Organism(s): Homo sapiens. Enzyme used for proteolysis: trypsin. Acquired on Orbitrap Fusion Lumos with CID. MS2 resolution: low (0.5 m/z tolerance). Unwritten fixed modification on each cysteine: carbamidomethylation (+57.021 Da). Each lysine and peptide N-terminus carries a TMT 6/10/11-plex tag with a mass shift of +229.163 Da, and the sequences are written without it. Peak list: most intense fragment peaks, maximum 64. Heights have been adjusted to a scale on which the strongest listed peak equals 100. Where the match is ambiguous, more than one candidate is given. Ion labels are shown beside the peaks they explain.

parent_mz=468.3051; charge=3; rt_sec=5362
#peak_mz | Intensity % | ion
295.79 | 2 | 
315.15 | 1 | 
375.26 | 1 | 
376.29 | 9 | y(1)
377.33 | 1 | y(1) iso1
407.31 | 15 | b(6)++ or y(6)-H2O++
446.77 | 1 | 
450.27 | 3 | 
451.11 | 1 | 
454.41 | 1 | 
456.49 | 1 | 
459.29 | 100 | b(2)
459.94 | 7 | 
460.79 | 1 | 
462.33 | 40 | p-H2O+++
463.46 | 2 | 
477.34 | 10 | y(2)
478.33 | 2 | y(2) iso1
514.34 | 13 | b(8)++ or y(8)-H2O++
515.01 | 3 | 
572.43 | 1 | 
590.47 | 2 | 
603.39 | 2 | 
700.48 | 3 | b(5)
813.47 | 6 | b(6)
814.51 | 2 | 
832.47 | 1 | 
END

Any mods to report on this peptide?
No, there is none to report.

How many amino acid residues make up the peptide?
9 residues.

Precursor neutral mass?
1401.893 Da, found by subtracting 1.00728 from the m/z and multiplying the difference by 3.

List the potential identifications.
QTIGALLTK
Certainty: 0.99
Other possibilities: none found

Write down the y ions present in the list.
y1 and y2.